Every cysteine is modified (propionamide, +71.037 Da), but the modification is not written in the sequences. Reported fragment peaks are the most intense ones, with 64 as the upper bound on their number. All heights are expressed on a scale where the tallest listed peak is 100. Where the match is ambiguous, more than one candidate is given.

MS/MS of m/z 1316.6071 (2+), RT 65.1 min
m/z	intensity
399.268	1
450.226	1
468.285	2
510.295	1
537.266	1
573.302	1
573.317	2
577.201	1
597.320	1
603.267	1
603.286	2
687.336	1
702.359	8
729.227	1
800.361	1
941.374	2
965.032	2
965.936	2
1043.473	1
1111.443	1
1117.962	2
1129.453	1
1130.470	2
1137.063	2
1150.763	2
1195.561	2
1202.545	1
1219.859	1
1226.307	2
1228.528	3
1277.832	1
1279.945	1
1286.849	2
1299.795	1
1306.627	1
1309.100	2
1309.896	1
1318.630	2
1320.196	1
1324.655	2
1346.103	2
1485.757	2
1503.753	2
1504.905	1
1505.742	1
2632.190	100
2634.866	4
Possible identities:
1. VTVVCEPEDYVVVSTEM(ox)QSSESK | 90%
Molecular formula: C110H178N26O44S2 | Explained intensity: 71% | Cleavages seen: 8 of 22 | Species: Homo sapiens | Order not shown by the fragments: V1-V4, P7-D9, Y10-V12, S14-T15, E16-S19, S20-K23
Ion assignments: 399.268 b4 | 450.226 y4 | 573.302 b5 | 702.359 b6 | 941.374 y8 | 965.936 y17++ | 1043.473 b9 | 1111.443 y10-H2O | 1129.453 y10 | 1228.528 y11 | 1485.757 b13-H2O | 1503.753 b13 | 2632.190 precursor

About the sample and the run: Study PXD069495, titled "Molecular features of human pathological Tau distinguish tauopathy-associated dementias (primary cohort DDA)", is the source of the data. In terms of species, the sample is from Homo sapiens. Sample details: material: cerebral cortex; clinical group: chronic traumatic encephalopathy; extract: sarkosyl-insoluble fraction. Digestion enzyme: trypsin. The mass spectrometer used for acquisition was timsTOF Pro.